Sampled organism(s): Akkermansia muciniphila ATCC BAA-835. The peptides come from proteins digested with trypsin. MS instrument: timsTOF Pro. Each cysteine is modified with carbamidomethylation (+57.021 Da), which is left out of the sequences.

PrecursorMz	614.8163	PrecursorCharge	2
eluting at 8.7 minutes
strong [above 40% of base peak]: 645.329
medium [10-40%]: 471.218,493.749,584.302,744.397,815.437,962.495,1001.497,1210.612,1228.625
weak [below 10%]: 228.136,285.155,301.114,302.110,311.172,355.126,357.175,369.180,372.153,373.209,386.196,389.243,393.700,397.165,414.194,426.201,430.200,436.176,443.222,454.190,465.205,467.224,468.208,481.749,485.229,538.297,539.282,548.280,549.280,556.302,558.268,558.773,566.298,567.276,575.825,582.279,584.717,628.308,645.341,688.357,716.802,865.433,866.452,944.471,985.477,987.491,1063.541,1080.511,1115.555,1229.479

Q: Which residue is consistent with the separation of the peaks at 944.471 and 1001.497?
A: The residue mass of glycine (G) is 57.021, which matches the gap of 57.026.

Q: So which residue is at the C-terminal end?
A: Arginine (R).

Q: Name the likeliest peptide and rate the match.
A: INGEAVPGQSTR
Confidence: 99%
Could also be: nothing close

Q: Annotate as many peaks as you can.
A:
y6 645.329
parent 1228.625
y8 815.437
y7 744.397
internal PGQST 471.218
b6 584.302
y10 1001.497
b6-17 567.276
internal NGEA 372.153
y6-17 628.308
b5 485.229
b5-17 468.208
b4 414.194
y11-18^2 549.280
internal NGE 301.114
y9 944.471
y11^2 M+1 558.773
y11 1115.555
y11^2 558.268
b4-17 397.165
y5 548.280
b3 285.155
internal GEAV 357.175
b5-18 467.224
b6-18 566.298
b9 866.452
b2 228.136

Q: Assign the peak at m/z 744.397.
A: m/z 744.397, ion y7, the last 7 residues (VPGQSTR), charge 1+.

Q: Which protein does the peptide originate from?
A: YD repeat protein (Amuc_0983, B2UQS7), residues 705 to 716 (not unique: other genes encoding it, 1).